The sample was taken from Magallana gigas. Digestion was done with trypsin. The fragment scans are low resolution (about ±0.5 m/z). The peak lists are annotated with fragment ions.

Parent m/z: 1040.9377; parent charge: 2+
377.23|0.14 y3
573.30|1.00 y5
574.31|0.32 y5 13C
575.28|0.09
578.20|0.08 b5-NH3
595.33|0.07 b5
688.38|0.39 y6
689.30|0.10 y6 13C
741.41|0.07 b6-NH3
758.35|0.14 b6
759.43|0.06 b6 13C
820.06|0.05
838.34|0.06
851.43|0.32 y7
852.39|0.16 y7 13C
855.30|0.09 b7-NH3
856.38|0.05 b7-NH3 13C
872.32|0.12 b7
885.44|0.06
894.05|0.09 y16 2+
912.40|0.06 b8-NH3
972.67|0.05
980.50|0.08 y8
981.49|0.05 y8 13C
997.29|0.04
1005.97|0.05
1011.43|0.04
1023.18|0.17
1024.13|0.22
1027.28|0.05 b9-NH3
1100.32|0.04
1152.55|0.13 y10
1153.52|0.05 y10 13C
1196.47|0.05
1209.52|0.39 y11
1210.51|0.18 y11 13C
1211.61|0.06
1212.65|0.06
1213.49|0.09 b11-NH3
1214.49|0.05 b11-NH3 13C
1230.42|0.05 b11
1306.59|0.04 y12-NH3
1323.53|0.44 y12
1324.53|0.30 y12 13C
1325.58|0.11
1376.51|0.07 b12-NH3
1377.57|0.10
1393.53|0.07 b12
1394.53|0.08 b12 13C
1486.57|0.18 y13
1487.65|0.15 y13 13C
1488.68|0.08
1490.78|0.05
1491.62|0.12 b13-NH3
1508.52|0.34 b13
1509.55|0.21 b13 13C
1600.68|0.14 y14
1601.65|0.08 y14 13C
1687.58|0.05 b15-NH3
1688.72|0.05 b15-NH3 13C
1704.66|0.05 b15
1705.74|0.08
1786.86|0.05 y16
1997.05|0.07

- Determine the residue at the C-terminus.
  R, arginine.

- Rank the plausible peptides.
  #1 FFDANYNGDGEYDPVMAR (99%)

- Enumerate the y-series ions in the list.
  y3, y5, y6, y7, y8, y10, y11, y12, y13, y14 and y16.

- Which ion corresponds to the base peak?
  m/z 573.30 is labelled y5, which refers to the last 5 residues (PVMAR), charge 1+.

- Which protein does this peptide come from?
  Microtubule-associated protein RP/EB family member 3 (CGI_10003169, K1QJL6), residues 190 to 207 (shared; other genes: 6).

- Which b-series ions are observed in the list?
  b5, b6, b7, b11, b12, b13 and b15.